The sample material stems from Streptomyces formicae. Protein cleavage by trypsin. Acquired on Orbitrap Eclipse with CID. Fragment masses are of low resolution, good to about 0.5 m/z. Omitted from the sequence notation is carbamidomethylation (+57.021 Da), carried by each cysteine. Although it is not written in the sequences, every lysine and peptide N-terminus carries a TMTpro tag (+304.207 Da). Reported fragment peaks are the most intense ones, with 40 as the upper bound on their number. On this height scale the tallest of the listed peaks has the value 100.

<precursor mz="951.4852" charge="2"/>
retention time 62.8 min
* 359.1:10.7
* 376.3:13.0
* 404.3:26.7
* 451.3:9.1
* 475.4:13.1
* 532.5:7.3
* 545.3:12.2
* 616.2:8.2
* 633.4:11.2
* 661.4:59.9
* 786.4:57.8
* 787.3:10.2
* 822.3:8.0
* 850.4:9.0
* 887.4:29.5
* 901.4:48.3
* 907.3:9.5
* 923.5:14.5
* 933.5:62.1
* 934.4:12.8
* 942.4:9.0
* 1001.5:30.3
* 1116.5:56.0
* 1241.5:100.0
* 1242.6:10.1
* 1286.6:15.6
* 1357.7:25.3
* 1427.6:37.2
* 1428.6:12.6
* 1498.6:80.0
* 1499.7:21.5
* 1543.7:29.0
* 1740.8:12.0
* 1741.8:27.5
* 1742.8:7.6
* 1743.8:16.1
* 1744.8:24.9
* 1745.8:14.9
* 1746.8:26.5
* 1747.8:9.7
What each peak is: y3 at 359.1, a1 at 376.3, b1 at 404.3, y8++ at 451.3, b2 at 475.4, b3 at 532.5, y4 at 545.3, y5 at 616.2, a4 at 633.4, b4 at 661.4, y7 at 786.4, y7 M+1 at 787.3, y8 at 901.4, precursor-H2O++ at 942.4, b7 at 1001.5, b8 at 1116.5, y11 at 1241.5, y11 M+1 at 1242.6, b10 at 1286.6, b11 at 1357.7, y13 at 1427.6, y13 M+1 at 1428.6, y14 at 1498.6, y14 M+1 at 1499.7, b12 at 1543.7
Proposed peptides: {"VAGEPQDDVAAWPSR": "near certain, 99%"}
Mods: only the fixed ones
Chemical formula: C77[13C]7H129N21[15N]2O27
Cleavages seen: 9 of 14
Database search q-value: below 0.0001
Protein match: DNA primase/polymerase bifunctional N-terminal domain-containing protein (KY5_2278c, A0A291Q703)
Observed mass: 1900.956 Da